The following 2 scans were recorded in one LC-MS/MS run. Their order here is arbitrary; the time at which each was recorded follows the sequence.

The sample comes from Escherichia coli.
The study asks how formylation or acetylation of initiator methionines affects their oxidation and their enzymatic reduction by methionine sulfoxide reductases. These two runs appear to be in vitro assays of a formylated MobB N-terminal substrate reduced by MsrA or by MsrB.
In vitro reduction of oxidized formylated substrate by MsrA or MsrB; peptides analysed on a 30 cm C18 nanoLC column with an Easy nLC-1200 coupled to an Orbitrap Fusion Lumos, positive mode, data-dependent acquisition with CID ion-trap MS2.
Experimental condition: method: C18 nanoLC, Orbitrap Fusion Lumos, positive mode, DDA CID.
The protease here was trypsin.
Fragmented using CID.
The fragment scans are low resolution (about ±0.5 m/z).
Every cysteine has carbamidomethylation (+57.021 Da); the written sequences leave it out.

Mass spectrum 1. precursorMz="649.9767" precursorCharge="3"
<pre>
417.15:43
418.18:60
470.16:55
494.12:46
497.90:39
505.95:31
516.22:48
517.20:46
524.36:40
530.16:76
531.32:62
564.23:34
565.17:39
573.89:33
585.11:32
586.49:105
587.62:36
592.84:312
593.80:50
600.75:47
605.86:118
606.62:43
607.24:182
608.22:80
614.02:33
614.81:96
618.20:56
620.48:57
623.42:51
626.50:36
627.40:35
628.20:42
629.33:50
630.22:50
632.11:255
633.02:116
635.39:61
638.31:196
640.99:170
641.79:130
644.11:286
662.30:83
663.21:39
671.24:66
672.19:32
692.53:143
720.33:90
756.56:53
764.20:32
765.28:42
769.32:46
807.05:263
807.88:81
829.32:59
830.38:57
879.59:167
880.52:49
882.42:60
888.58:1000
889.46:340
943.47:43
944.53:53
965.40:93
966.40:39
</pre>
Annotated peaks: 592.84 -> y14^3, 605.86 -> b10-H2O^2, 607.24 -> y5, 608.22 -> y5 M+1, 614.81 -> b10^2, 638.31 -> a6, 644.11 -> parent-H2O^3, 662.30 -> b11-H2O^2, 692.53 -> y11^2, 720.33 -> y6, 807.05 -> y13^2, 879.59 -> y14-H2O^2, 888.58 -> y14^2
Rank 1: ATYTQTH(ox)M(ox)DFIIEAFK
Posterior probability: 90%
RT (min): 82.4

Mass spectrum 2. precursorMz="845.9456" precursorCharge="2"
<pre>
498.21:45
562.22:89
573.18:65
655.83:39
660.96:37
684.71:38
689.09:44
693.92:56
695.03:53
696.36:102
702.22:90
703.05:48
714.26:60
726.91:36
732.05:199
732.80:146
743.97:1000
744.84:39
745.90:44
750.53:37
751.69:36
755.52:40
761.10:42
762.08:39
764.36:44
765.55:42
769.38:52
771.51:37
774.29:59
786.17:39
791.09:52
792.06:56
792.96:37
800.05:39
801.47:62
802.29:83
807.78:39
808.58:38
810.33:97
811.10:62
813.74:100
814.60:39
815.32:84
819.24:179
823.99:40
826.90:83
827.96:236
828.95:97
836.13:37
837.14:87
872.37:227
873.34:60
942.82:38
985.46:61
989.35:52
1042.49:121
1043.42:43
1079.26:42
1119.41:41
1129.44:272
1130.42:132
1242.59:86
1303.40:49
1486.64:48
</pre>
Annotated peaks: 562.22 -> b5, 573.18 -> y5, 702.22 -> y6, 703.05 -> y6 M+1, 743.97 -> y14^2, 802.29 -> b8-NH3, 815.32 -> y7, 819.24 -> b8, 837.14 -> parent-H2O^2, 872.37 -> y8, 873.34 -> y8 M+1, 985.46 -> y9, 989.35 -> b10, 1042.49 -> y10, 1043.42 -> y10 M+1, 1129.44 -> y11, 1130.42 -> y11 M+1, 1242.59 -> y12, 1486.64 -> y14
Rank 1: GM(ox)PFISGIGIEALQNK
Posterior probability: 99%
RT (min): 85.2